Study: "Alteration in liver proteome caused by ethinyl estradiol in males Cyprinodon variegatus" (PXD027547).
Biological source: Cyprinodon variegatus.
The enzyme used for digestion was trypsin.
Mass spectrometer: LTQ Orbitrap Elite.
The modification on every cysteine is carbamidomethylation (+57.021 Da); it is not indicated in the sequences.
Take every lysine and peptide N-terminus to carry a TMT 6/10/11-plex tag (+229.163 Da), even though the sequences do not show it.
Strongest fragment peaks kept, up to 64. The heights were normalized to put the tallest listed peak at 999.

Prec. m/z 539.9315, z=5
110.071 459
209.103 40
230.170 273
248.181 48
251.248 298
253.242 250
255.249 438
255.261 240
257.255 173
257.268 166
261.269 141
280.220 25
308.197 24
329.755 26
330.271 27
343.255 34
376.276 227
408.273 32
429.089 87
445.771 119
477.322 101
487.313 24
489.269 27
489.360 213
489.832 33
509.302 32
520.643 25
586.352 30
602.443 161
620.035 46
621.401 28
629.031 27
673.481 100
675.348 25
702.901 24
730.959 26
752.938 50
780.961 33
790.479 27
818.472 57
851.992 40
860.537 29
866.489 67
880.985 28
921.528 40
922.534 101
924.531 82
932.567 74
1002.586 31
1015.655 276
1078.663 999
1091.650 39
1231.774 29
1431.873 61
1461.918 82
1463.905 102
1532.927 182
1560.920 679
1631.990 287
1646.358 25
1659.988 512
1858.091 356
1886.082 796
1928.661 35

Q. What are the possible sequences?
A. KVESDGKEVPEHALLK (high)

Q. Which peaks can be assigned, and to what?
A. 376.276 y1; 489.360 y2; 602.443 y3; 673.481 y4; 408.273 b3++; 509.302 b5++; 1431.873 b7; 1560.920 b8; 780.961 b8++; 1659.988 b9; 586.352 b10+++; 1886.082 b11; 1532.927 a8; 1631.990 a9; 1858.091 a11; 110.071 immonium H; 230.170 intact tag

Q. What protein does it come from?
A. Heterogeneous nuclear ribonucleoprotein Ub (A0A3Q2CDJ7), residues 517 to 532; number of other genes with the same peptide: 3.